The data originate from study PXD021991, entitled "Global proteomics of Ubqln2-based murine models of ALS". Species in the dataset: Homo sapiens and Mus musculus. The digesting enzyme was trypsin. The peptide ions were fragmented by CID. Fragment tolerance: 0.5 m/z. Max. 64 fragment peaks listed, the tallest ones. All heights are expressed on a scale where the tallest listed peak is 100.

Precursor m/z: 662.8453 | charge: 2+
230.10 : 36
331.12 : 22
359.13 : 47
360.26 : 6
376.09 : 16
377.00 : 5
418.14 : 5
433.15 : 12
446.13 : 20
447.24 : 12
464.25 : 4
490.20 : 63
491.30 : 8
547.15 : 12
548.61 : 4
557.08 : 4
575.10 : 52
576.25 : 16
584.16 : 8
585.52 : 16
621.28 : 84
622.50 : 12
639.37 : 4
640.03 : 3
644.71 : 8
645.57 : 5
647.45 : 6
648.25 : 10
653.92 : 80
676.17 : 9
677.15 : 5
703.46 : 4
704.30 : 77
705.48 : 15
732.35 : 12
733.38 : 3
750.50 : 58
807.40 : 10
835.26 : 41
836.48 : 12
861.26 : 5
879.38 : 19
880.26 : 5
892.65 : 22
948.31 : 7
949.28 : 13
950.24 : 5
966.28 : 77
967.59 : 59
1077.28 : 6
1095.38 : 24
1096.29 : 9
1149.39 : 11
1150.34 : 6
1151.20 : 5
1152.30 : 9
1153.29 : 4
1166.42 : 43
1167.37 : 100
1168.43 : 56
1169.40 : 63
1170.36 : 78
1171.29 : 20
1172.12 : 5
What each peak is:
y_1 +K[TMT6plex] 376.09
y_2 +G 433.15
y_3 +G 490.20
y_4 +M 621.28
y_5 +E 750.50
y_6 +E 879.38
y_7 +S 966.28
b_1 +[TMT6plex]-E 359.13
b_2 +S 446.13
b_3 +E 575.10
b_4 +E 704.30
b_5 +M 835.26
b_7 +GG 949.28
y_5-H2O 732.35
y_6-H2O 861.26
y_7-H2O 948.31
b_3-H2O 557.08
a_1 331.12
a_2 418.14
a_3 547.15
parent-H2O^2 653.92
b_1 13C 360.26
y_1 13C 377.00
y_3 13C 491.30
b_3 13C 576.25
b_4 13C 705.48
y_6 13C 880.26
b_7 13C 950.24
Likeliest peptide: [TMT6plex]-ESEEMGGK[TMT6plex] (confidence 0.99)
Modified residues: a TMT 6/10/11-plex tag on the N-terminus and a TMT 6/10/11-plex tag on K8; Molecular formula: C49[13C]8H95N11[15N]2O20S; Intensity explained: 53%; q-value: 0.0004; Protein: Microtubule-associated protein 2 (Map2, P20357); Protein positions: 981-988; Order taken from the database: none